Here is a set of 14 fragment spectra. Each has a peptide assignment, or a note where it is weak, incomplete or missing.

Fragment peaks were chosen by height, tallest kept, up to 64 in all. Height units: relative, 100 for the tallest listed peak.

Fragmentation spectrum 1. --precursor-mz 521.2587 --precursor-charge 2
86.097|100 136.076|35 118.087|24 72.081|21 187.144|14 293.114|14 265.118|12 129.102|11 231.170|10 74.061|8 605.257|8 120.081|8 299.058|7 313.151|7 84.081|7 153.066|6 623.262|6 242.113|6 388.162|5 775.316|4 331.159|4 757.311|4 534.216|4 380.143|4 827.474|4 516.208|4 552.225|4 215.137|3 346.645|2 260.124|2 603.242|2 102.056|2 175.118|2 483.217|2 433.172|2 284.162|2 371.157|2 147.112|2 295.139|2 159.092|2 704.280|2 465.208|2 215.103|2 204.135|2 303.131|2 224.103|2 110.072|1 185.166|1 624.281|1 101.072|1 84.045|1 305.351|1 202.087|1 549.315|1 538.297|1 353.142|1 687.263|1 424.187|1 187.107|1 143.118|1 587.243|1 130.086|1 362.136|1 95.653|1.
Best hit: YESATASTIV (confidence 99%)
Fragment matches:
86.097 → imm L/I
136.076 → imm Y
118.087 → y1
72.081 → imm V
187.144 → internal TI-CO
293.114 → b2
265.118 → a2
231.170 → y2
74.061 → imm T
605.257 → b6-H2O
623.262 → b6
242.113 → internal SAT-H2O
331.159 → internal SATA
534.216 → b5-H2O
380.143 → b3
552.225 → b5
215.137 → internal TI
260.124 → internal SAT
102.056 → imm E
433.172 → b4-H2O
84.045 → imm E-H2O
362.136 → b3-H2O

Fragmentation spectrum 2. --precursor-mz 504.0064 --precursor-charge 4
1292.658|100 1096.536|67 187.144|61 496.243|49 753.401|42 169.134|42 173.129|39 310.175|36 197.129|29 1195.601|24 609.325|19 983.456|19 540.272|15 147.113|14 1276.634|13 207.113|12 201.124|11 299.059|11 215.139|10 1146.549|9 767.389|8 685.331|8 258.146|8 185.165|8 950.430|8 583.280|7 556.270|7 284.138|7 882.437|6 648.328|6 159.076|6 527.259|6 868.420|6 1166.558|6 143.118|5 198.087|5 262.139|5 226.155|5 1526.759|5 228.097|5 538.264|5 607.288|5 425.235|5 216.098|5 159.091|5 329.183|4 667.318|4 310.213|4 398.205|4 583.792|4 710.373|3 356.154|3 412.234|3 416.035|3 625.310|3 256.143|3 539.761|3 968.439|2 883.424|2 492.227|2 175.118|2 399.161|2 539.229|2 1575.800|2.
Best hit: SLGASASFPVLDDTRPHDK (confidence 99%)
Fragment matches:
1292.658 → y11
1096.536 → y9
496.243 → y4
753.401 → y6
169.134 → internal PV-CO
173.129 → a2
197.129 → internal PV
1195.601 → y10
983.456 → y8
147.113 → y1
201.124 → b2
258.146 → b3
556.270 → b7-H2O
159.076 → internal AS
868.420 → y7
198.087 → internal GAS-H2O
262.139 → y2
1526.759 → y13
216.098 → internal GAS
329.183 → b4
310.213 → internal PVL
398.205 → b5-H2O
539.761 → y9-H2O 2+
492.227 → y8 2+

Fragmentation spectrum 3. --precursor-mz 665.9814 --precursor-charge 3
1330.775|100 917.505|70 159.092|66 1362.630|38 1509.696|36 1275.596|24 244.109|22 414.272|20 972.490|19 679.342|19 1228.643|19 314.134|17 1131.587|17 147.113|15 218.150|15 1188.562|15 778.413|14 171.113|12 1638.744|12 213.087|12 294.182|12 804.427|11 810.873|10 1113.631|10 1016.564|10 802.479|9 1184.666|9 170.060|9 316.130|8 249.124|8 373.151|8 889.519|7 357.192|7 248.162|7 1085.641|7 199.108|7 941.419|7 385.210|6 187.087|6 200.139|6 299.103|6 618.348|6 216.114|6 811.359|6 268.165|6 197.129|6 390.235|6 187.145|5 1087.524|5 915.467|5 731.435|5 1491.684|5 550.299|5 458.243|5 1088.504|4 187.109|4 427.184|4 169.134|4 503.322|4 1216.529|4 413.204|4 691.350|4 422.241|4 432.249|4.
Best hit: LGWEFSSTDGHVEQQFK via the M+1 peak (confidence 99%)
Fragment matches:
159.092 → imm W
1362.630 → y12
1509.696 → y13
1275.596 → y11
244.109 → internal GW
972.490 → y8
679.342 → y5
147.113 → y1
1188.562 → y10
778.413 → y6
171.113 → b2
1638.744 → y14
294.182 → y2
810.873 → y14-H2O 2+
316.130 → internal WE
373.151 → internal GWE
357.192 → b3
941.419 → y16 2+
216.114 → internal GW-CO
811.359 → y14-NH3 2+
1087.524 → y9
915.467 → y7
1491.684 → y13-H2O
550.299 → y4
458.243 → y7 2+
422.241 → y3

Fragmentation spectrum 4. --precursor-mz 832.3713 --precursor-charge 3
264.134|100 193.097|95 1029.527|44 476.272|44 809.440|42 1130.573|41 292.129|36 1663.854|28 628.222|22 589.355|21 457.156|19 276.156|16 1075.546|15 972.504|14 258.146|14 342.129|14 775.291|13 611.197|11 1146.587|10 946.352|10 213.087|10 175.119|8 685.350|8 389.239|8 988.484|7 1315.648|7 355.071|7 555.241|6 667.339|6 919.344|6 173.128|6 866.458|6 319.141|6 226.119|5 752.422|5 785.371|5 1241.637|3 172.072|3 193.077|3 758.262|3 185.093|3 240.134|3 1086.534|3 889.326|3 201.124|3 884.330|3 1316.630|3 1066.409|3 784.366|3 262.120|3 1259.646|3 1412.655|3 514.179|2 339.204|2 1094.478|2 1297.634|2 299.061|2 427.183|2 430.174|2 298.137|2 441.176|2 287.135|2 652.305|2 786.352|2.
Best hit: (cam)-YAPDEDGNFNGQTGYGYISIEK (confidence 70%)
Fragment matches:
264.134 → a2
193.097 → a1
1029.527 → y9
476.272 → y4
809.440 → y7
1130.573 → y10
292.129 → b2
628.222 → internal PDEDGN
589.355 → y5
457.156 → internal PDED
276.156 → y2
972.504 → y8
258.146 → y2-H2O
342.129 → internal PDE
213.087 → internal PD
389.239 → y3
1315.648 → y12
919.344 → b8
173.128 → internal IS-CO
319.141 → internal GNF
752.422 → y6
172.072 → internal GN
185.093 → internal PD-CO
201.124 → internal IS
1066.409 → b9
262.120 → internal NF
514.179 → internal PDEDG
1297.634 → y12-H2O
441.176 → internal GYGY
287.135 → internal GQT

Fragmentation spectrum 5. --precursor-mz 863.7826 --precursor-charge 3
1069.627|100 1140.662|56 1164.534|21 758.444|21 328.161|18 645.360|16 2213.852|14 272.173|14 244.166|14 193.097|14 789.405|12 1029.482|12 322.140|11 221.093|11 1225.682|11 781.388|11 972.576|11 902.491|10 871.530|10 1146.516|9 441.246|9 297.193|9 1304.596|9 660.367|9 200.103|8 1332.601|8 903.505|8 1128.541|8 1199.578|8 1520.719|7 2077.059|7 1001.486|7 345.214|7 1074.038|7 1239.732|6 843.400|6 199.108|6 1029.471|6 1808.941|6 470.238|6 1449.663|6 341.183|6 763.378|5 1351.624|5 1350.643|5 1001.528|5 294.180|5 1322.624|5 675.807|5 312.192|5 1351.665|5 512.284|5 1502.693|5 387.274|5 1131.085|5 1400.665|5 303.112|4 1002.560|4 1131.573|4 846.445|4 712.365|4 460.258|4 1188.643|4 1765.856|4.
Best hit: GYTPAKYPN(deam)GNWVAPTIISNVTPK (confidence 65%); alternatively GYTPAKYPNGN(deam)WVAPTIISNVTPK (confidence 30%)
These differ only in where the modification sits.
Fragment matches (top candidate):
1069.627 → y10
1140.662 → y11
1164.534 → b11
758.444 → y7
645.360 → y6
244.166 → y2
193.097 → a2
322.140 → b3
221.093 → b2
781.388 → b7
972.576 → y9
871.530 → y8
1146.516 → b11-H2O
297.193 → internal PAK
1332.601 → b12-H2O
1520.719 → b14
345.214 → y3
1239.732 → y12
199.108 → internal TP
763.378 → b7-H2O
294.180 → internal PTI-H2O
675.807 → b12 2+
312.192 → internal PTI
460.258 → internal PAKY

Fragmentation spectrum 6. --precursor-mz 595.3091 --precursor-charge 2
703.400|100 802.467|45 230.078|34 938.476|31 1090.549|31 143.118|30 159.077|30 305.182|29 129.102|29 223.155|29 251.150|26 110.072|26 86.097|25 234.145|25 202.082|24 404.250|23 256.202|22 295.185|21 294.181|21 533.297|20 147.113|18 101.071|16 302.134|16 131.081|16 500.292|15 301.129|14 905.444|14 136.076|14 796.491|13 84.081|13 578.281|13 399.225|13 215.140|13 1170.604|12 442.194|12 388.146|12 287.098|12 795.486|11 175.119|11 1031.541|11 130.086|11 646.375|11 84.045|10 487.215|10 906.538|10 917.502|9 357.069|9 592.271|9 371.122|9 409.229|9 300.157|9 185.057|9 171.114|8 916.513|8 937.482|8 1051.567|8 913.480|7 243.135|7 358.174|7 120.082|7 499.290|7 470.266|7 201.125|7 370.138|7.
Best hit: TGN(deam)NVGLEVASK (confidence 55%); alternatively TGNN(deam)VGLEVASK (confidence 40%)
These differ only in where the modification sits.
Fragment matches (top candidate):
703.400 → y7
802.467 → y8
230.078 → internal N(deam)N
143.118 → internal GL-CO
159.077 → b2
305.182 → y3
129.102 → y1-H2O
86.097 → imm L/I
234.145 → y2
202.082 → internal N(deam)N-CO
404.250 → y4
533.297 → y5
147.113 → y1
131.081 → a2
84.081 → imm K-NH3
399.225 → internal VGLE
215.140 → internal LE-CO
388.146 → b4
287.098 → internal GN(deam)N
1031.541 → y10
130.086 → y1-NH3
646.375 → y6
84.045 → imm E-H2O
487.215 → b5
371.122 → b4-NH3
300.157 → internal GLE
171.114 → internal GL
916.513 → y9
243.135 → internal LE
370.138 → b4-H2O

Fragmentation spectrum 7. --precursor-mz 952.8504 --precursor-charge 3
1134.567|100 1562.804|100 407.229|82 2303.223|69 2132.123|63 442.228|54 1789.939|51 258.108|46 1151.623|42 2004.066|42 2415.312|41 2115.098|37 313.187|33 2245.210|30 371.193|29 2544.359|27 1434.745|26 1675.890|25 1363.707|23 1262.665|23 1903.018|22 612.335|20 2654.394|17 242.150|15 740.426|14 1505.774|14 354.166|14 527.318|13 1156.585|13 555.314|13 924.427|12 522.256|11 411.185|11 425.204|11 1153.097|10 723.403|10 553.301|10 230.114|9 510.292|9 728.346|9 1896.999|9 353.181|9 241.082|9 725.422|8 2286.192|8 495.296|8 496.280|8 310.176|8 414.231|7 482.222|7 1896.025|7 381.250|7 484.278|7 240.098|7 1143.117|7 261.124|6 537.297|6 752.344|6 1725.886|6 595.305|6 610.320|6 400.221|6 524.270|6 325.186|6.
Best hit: ALQELGIQTLNIGAATKPITATEDPYK (confidence 99%)
Fragment matches:
1134.567 → y10
1562.804 → y15
407.229 → y3
2132.123 → y20
442.228 → b4
1789.939 → y17
258.108 → internal QE
1151.623 → y22 2+
2004.066 → y19
2415.312 → y23
2115.098 → y20-NH3
313.187 → b3
2245.210 → y21
371.193 → internal LQE
2544.359 → y24
1434.745 → y13
1675.890 → y16
1363.707 → y12
1262.665 → y11
1903.018 → y18
612.335 → b6
2654.394 → y25-H2O
242.150 → internal LQ
1505.774 → y14
527.318 → a5
555.314 → b5
924.427 → y8
522.256 → y4
425.204 → b4-NH3
230.114 → internal QT
353.181 → internal LQE-H2O
725.422 → b7
310.176 → y2
484.278 → internal LQEL
240.098 → internal QE-H2O
261.124 → internal PY
537.297 → b5-H2O
752.344 → y6
595.305 → b6-NH3
400.221 → internal GIQT

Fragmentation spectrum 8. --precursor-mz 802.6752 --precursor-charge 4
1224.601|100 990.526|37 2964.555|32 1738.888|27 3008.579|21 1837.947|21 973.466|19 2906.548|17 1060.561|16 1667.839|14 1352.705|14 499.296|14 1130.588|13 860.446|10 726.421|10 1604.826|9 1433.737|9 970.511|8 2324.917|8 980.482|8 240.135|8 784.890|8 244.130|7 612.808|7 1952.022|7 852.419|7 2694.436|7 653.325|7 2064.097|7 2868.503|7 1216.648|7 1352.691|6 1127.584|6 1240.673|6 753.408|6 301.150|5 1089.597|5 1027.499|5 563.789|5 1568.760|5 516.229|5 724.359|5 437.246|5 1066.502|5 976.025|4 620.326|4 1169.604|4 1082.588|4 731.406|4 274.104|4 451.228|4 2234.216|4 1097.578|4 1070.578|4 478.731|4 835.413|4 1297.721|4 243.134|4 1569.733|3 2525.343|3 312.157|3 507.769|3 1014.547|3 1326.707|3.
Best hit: (cam)-AATPDGLGPHAVLLVAVSEKPFQQASEYVR (confidence 55%); alternatively AATPDGLGPH(cam)AVLLVAVSEKPFQQASEYVR (confidence 10%)
These differ only in where the modification sits.
Fragment matches (top candidate):
1224.601 → y10
1738.888 → y15
3008.579 → y28
1837.947 → y16
1667.839 → y14
980.482 → y8
784.890 → y13 2+
612.808 → y10 2+
852.419 → y7
653.325 → y5
2064.097 → y18
1352.691 → y11
301.150 → b3
1027.499 → b11-H2O
563.789 → b12-H2O 2+
1568.760 → y13
724.359 → y6
437.246 → y3
976.025 → y17 2+
620.326 → b13-H2O 2+
2234.216 → y20
478.731 → b10-H2O 2+
2525.343 → y23

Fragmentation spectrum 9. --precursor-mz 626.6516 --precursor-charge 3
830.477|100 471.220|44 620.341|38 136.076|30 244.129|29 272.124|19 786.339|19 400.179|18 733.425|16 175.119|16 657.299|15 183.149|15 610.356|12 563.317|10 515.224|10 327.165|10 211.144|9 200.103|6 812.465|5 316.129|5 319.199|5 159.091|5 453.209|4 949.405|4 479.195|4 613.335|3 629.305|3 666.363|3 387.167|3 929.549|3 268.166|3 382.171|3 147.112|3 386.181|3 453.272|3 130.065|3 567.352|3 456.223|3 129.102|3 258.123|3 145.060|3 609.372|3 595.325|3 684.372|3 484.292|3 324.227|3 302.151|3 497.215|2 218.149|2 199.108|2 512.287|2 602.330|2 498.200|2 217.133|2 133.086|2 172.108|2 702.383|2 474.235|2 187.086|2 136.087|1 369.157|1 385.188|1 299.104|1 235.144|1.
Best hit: (cam)-DVQAWEYVPLGPFTAK (confidence 75%)
Fragment matches:
830.477 → y8
471.220 → b4
620.341 → y6
136.076 → imm Y
244.129 → a2
272.124 → b2
786.339 → b6
400.179 → b3
733.425 → y7
657.299 → b5
183.149 → internal PL-CO
563.317 → y5
515.224 → internal QAWE
211.144 → internal PL
200.103 → internal QA
812.465 → y8-H2O
316.129 → internal WE
319.199 → y3
159.091 → imm W
453.209 → b4-H2O
949.405 → b7
479.195 → internal WEY
613.335 → internal PLGPFT
629.305 → a5
387.167 → internal AWE
929.549 → y9
268.166 → internal PLG
382.171 → b3-H2O
147.112 → y1
386.181 → internal QAW
129.102 → y1-H2O
258.123 → internal AW
145.060 → a1
302.151 → internal GPF
218.149 → y2
512.287 → internal PLGPF
602.330 → y6-H2O
172.108 → internal QA-CO
369.157 → internal AWE-H2O

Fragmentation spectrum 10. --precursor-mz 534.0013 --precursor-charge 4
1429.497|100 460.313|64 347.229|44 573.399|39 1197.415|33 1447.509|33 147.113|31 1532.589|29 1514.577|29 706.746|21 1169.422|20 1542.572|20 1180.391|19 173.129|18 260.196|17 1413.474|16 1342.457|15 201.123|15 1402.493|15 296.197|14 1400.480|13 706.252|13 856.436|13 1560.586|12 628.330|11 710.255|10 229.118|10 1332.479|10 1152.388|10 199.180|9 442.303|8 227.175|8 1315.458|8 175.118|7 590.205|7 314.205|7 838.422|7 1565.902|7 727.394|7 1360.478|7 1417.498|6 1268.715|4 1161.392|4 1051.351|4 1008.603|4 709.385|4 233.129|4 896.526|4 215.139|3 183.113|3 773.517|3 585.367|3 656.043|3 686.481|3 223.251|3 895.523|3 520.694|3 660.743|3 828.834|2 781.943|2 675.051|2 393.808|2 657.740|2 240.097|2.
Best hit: QEIEC(cam)QNQEYSLLLSIK with a calcium ion in place of two protons (+37.947 Da) (unlocalised) (confidence 90%)
Fragment matches:
1429.497 → b11-H2O
460.313 → y4
347.229 → y3
573.399 → y5
1197.415 → b9
1447.509 → b11
147.113 → y1
1532.589 → a12
1169.422 → a9
1542.572 → b12-H2O
1180.391 → b9-NH3
173.129 → internal SL-CO
260.196 → y2
1342.457 → b10-H2O
201.123 → internal SL
296.197 → internal SLL-H2O
1560.586 → b12
1332.479 → a10
199.180 → internal LL-CO
442.303 → y4-H2O
227.175 → internal LL
314.205 → internal SLL
1360.478 → b10
1051.351 → b8-NH3
709.385 → y12-H2O 2+
183.113 → internal SL-H2O
773.517 → y7
686.481 → y6

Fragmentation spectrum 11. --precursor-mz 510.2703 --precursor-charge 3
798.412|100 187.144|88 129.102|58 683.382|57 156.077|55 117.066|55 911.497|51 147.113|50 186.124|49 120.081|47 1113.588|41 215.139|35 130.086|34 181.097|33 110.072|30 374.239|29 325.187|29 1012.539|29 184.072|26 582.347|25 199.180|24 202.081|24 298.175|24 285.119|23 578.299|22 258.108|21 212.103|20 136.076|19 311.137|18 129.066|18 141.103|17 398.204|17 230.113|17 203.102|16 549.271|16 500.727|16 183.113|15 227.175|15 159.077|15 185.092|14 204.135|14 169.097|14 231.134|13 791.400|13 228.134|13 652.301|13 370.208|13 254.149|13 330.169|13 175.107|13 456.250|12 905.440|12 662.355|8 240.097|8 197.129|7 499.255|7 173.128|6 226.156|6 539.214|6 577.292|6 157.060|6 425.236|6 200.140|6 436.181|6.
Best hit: (cam)-SGTLTTLDTAHNLK (confidence 70%)
Fragment matches:
798.412 → y7
129.102 → y1-H2O
683.382 → y6
117.066 → a1
911.497 → y8
147.113 → y1
1113.588 → y10
130.086 → y1-NH3
110.072 → imm H
374.239 → y3
1012.539 → y9
184.072 → b2-H2O
202.081 → b2
285.119 → b3-H2O
398.204 → b4-H2O
456.250 → y8 2+
499.255 → b5-H2O

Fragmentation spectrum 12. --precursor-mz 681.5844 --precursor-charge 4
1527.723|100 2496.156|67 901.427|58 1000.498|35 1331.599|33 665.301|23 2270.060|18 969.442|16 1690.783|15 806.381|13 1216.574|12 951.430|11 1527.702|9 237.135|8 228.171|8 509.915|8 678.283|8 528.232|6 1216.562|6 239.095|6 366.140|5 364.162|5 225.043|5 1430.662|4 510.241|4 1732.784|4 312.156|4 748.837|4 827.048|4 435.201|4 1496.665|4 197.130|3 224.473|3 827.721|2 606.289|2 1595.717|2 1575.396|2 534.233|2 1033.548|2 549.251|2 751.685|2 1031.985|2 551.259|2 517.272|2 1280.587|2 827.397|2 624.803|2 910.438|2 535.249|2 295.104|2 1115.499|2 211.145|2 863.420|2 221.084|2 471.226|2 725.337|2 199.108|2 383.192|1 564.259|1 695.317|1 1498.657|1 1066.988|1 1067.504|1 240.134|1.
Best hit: VKPEHANEKYPVDTDVHVNW(diox)TGR (confidence 85%)
Fragment matches:
1527.723 → y13
2496.156 → y21
901.427 → y7
1000.498 → y8
1331.599 → y11
665.301 → y5
2270.060 → y19
1690.783 → y14
1216.574 → y10
237.135 → internal VH
228.171 → b2
509.915 → y13 3+
678.283 → internal PEHANE
528.232 → internal PVDTD
364.162 → internal PEH
1430.662 → y12
312.156 → internal PVD
435.201 → internal PEHA
197.130 → internal PV
534.233 → y4-NH3
1033.548 → b9
551.259 → y4
517.272 → b9 2+
535.249 → internal NEKY
211.145 → b2-NH3
564.259 → y14 3+

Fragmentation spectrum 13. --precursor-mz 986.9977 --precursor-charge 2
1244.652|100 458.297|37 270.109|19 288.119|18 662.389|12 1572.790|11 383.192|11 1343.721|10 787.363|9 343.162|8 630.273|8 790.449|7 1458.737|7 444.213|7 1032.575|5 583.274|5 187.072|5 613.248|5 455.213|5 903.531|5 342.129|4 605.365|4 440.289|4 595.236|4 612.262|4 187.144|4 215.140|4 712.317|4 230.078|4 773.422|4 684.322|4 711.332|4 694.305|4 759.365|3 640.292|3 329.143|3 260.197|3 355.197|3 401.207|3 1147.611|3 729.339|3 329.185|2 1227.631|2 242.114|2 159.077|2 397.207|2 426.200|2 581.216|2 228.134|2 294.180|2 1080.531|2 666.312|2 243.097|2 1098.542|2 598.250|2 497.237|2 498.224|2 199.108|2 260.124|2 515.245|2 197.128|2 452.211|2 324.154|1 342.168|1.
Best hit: DATLNDVPDEIQGFPTIK (confidence 99%)
Fragment matches:
1244.652 → y11
458.297 → y4
270.109 → b3-H2O
288.119 → b3
662.389 → y6
1572.790 → y14
383.192 → b4-H2O
1343.721 → y12
343.162 → internal LND
630.273 → b6
790.449 → y7
1458.737 → y13
1032.575 → y9
583.274 → internal PDEIQ
187.072 → b2
613.248 → b6-NH3
455.213 → internal PDEI
903.531 → y8
342.129 → internal PDE
605.365 → y5
440.289 → y4-H2O
612.262 → b6-H2O
187.144 → internal TL-CO
215.140 → internal TL
712.317 → b7-NH3
230.078 → internal ND
773.422 → y7-NH3
711.332 → b7-H2O
640.292 → internal PDEIQG
329.143 → internal NDV
260.197 → y2
401.207 → b4
1147.611 → y10
729.339 → b7
329.185 → internal TLN
1227.631 → y11-NH3
159.077 → a2
426.200 → internal NDVP
228.134 → internal LN
497.237 → b5-H2O
498.224 → b5-NH3
199.108 → internal PT
260.124 → a3
515.245 → b5
197.128 → internal VP

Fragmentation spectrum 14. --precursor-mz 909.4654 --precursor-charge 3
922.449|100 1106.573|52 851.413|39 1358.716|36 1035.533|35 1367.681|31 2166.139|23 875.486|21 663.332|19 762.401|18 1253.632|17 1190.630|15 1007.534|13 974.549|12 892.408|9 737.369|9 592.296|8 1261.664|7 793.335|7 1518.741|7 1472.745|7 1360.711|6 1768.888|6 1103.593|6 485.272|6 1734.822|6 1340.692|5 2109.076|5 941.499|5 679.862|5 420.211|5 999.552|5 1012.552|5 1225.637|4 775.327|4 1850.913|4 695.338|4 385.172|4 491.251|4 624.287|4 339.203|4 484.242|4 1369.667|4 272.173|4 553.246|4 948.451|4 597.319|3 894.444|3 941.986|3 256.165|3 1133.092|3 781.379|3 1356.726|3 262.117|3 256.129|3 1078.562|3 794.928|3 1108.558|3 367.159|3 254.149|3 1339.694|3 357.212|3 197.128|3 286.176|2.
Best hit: RGHSDAINALAFNPASEVLVATASADK via the M+1 peak (confidence 99%)
Fragment matches:
922.449 → b9
1106.573 → b11
851.413 → b8
1358.716 → y14
1035.533 → b10
1367.681 → b13
875.486 → y9
663.332 → y7
762.401 → y8
1253.632 → b12
1190.630 → y12
1007.534 → a10
974.549 → y10
737.369 → b7
592.296 → y6
1261.664 → y13
1518.741 → b15-NH3
1472.745 → y15
1103.593 → y11
1734.822 → b17-NH3
1340.692 → y14-H2O
679.862 → y14 2+
420.211 → y4
1225.637 → a12
1850.913 → b18
385.172 → internal PASE
491.251 → y5
624.287 → b6
484.242 → internal PASEV
553.246 → b5
256.165 → internal ALA
262.117 → internal FN
256.129 → internal PAS
1078.562 → y22-NH3 2+
1339.694 → a13

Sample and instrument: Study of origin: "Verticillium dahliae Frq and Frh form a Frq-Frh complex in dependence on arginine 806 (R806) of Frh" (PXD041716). The origin of the sample is Verticillium dahliae JR2. Mycelia grown 2 days in simulated xylem medium in light; GFP-trap pull-down; chloroform-methanol extraction; trypsin digestion with RapiGest; StageTip cleanup; LC-MS/MS on Q Exactive HF (HCD); MaxQuant/Perseus label-free analysis. The sample was digested using trypsin. Spectrometer: Q Exactive HF. These are deconvoluted peaks, so an ion of higher charge, the precursor included, can appear at its 1+ m/z.